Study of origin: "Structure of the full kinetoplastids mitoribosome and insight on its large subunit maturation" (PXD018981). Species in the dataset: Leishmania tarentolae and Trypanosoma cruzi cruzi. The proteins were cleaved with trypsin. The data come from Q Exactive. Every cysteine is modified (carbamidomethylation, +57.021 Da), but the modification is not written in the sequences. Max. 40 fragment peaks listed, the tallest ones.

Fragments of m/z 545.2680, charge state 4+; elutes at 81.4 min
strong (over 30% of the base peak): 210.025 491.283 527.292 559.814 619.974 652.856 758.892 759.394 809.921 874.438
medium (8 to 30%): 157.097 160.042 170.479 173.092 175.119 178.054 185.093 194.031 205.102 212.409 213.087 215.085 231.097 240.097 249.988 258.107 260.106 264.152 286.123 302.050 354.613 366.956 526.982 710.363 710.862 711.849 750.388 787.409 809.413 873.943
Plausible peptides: {"ATMQETPDWHGRLQPPSAR": "99%"}
Modifications: none
Formula: C93H144N30O29S
Share of listed intensity explained: 49%
Bonds covered: 10 of 18
Neutral mass: 2177.043 Da
Residues whose order the peaks leave open: A1-T2, M3-Q4, G11-Q14, P15-A18
Fragment ions: 173.092 (b_2); 175.119 (y_1); 264.152 (y_5++); 286.123 (b_3-H2O); 491.283 (y_9++); 527.292 (y_5); 559.814 (y_10++); 652.856 (y_11++); 710.363 (y_12++); 750.388 (y_13-NH3++); 758.892 (y_13++); 759.394 (y_13++ 13C); 809.413 (y_14++); 809.921 (y_14++ 13C); 873.943 (y_15++)